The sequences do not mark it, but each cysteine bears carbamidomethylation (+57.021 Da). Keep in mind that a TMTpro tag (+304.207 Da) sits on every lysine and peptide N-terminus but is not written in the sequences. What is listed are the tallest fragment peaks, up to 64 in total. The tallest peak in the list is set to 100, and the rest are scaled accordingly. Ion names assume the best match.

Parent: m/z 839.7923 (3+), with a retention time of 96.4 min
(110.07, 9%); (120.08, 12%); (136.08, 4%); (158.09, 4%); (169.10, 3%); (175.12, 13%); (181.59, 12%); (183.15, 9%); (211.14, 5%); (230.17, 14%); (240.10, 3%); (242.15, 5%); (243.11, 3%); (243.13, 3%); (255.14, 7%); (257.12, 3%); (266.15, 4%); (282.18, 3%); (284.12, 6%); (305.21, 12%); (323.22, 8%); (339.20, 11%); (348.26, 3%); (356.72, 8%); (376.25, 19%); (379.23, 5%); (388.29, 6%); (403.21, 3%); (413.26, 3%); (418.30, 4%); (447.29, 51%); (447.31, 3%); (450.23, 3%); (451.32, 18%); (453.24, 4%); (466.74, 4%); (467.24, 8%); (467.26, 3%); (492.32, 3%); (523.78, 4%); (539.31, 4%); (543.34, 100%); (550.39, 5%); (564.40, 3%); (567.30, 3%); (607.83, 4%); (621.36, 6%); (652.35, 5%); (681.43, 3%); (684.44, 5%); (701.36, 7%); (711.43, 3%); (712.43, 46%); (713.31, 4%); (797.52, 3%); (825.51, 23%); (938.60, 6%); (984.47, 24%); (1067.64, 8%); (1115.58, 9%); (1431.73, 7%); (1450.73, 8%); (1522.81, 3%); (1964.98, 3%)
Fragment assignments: 447.29 b2 | 712.43 b5 | 984.47 y9 | 825.51 b6 | 376.25 b1 | 175.12 y1 | 305.21 cleaved tag | 339.20 internal-PLQ | 1067.64 b8 | 1450.73 y13 | 701.36 y6 | 255.14 y2-NH3 | 284.12 internal-PAD | 621.36 internal-PPALLE | 938.60 b7 | 684.44 a5 | 379.23 internal-PPAL | 158.09 y1-NH3 | 266.15 internal-APP | 467.26 internal-PLQQ | 492.32 internal-PPALL | 797.52 a6 | 348.26 a1 | 282.18 internal-PAL
Candidate: AAPPALLEPLQQPADVSQDPR [0.90]
Elemental formula: C105[13C]7H182N28[15N]2O35
Error: -0.3 ppm
Backbone bonds with an ion: 9 of 20
Protein's organism: Mus musculus
Residues the ladder does not order: P3-A5, P9-Q12, P13-D15, V16-P20

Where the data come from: Species: Mus musculus. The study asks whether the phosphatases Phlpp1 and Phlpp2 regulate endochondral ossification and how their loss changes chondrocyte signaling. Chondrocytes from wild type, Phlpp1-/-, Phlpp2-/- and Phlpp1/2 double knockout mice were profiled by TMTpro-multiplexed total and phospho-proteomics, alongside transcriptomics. The digesting enzyme was trypsin. Mass spectrometer: Orbitrap Fusion Lumos.